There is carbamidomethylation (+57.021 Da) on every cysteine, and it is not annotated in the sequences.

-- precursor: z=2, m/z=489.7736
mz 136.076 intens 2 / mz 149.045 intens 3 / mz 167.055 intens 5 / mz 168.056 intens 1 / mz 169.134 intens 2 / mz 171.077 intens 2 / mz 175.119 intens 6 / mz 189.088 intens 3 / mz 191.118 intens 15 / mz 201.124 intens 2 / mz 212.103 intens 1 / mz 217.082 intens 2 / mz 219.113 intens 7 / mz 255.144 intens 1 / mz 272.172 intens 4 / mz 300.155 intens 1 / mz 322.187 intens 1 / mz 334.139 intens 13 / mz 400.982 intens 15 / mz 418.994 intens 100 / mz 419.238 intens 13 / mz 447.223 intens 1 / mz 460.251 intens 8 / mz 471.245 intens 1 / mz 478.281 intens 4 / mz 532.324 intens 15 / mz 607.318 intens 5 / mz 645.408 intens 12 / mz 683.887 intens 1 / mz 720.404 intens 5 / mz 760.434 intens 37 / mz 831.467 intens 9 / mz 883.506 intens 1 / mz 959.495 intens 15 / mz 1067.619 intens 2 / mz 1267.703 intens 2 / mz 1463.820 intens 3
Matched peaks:
y1	175.119
a2	191.118
b2	219.113
y2-NH3	255.144
y2	272.172
int. ADL	300.155
b3	334.139
y3	419.238
b4	447.223
y4	532.324
y5	645.408
y6	760.434
y7	831.467
Assignment: FADLIFPR
Reliability: secure
Modifications: none
Formula: C48H71N11O11
Observed mass: 977.533 Da
Residues the ladder does not order: none

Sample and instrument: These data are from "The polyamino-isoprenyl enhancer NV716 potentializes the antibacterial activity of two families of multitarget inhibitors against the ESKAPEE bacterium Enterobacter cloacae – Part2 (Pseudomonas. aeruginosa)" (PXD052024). Origin (species): Pseudomonas aeruginosa BWHPSA046. Experimental condition: strain: PAO1; material: total cell lysate; extract: streptavidin enrichment of desthiobiotin-clicked proteins. The peptides come from proteins digested with trypsin. Spectra from Q Exactive Plus. Note that fragments of known charge are reported as if singly charged.